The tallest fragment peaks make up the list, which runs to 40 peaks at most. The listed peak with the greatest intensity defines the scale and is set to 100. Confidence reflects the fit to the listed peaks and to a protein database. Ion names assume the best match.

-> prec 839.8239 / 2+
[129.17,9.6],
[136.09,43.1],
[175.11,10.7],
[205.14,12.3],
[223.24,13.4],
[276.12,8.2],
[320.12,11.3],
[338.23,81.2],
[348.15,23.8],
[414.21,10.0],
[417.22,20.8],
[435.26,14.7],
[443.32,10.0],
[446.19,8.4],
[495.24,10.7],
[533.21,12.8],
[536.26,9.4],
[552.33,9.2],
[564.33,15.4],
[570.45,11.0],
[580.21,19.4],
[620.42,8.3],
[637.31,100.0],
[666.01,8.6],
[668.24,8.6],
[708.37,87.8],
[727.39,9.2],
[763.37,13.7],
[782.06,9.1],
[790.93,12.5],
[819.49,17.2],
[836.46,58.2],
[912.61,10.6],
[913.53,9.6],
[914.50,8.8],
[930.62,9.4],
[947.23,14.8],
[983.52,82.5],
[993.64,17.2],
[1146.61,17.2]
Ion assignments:
637.31	y5
708.37	y6
983.52	y8
338.23	y2
836.46	y7
1146.61	y9
819.49	y7-NH3
435.26	b4-H3PO4 or y3-H2O
223.24	a2
533.21	b4
790.93	precursor-H3PO4²⁺
320.12	b3-H3PO4 or y2-H2O
175.11	y1
666.01	y11-H3PO4²⁺
668.24	a5
Top hit: YSS[+79.9663]DYFQAPSDYR 60%; YS[+79.9663]SDYFQAPSDYR 40%
The doubt is over which residue is modified.
Protein's organism: Homo sapiens
Precursor neutral mass: 1677.633 Da

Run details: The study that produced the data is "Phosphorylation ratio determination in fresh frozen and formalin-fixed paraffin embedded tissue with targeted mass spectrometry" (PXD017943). Sample organism: Homo sapiens. Sample conditions: material: fresh frozen brain tissue; clinical group: glioblastoma multiforme. Spectrometer: Orbitrap Fusion Lumos. Fragment tolerance: 0.5 m/z.